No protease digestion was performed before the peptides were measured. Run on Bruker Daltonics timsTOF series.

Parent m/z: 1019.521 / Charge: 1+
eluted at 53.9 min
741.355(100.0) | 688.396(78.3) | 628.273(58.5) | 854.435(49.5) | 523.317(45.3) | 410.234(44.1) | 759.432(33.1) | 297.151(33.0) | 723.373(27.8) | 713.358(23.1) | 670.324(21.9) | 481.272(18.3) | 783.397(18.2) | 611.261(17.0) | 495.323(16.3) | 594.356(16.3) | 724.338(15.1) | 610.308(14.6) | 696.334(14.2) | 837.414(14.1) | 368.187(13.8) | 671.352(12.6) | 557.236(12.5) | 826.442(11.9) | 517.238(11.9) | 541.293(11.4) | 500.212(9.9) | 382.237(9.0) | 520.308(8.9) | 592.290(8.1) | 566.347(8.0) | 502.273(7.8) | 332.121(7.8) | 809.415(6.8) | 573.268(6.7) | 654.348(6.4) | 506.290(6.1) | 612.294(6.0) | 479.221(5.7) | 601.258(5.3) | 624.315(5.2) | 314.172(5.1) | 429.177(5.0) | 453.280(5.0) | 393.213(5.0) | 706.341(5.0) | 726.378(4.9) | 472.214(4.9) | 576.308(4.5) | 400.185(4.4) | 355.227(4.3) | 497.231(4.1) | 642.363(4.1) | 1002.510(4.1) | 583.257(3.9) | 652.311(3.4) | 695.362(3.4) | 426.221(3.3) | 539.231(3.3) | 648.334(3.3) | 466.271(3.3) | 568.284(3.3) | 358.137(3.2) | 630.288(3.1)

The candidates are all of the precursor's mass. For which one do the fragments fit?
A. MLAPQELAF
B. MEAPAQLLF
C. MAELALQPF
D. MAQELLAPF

Option B. Ion types: b and y; matched: 4 for A, 9 for B, 3 for C and 2 for D.

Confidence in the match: very high, 98%
Ion assignments: 297.151 is int PAQ | 332.121 is b3 | 355.227 is int QLL | 368.187 is int APAQ | 410.234 is int PAQL | 429.177 is b4 | 472.214 is a5 | 500.212 is b5 | 520.308 is y4 | 523.317 is int PAQLL | 628.273 is b6 | 688.396 is y6 | 713.358 is a7 | 741.355 is b7 | 759.432 is y7 | 826.442 is a8 | 837.414 is b8-NH3 | 854.435 is b8